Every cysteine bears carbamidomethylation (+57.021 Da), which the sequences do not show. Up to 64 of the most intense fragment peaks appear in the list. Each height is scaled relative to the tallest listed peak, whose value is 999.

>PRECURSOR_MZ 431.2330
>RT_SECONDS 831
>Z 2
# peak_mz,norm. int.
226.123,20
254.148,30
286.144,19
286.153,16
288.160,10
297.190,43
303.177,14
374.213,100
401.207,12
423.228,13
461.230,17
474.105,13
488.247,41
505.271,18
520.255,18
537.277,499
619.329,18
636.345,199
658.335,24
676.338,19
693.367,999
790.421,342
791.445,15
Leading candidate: APGVYAQR, probability 99%
PTMs: none
Calculated monoisotopic mass: 860.4505 Da
Intensity explained: 91%
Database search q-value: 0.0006
Residues whose order the peaks leave open: Q7-R8
Assignments:
693.367	y6
537.277	y4
790.421	y7
636.345	y5
374.213	y3
488.247	b5
254.148	int PGV
676.338	y6-NH3
520.255	y4-NH3
286.153	y2-NH3
303.177	y2

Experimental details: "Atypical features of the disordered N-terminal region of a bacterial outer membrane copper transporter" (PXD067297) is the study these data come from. The origin of the sample is Caulobacter vibrioides NA1000. Sample conditions: strain: NA1000; medium: PYE. Enzymatic digestion was performed using trypsin. Source instrument: timsTOF Pro.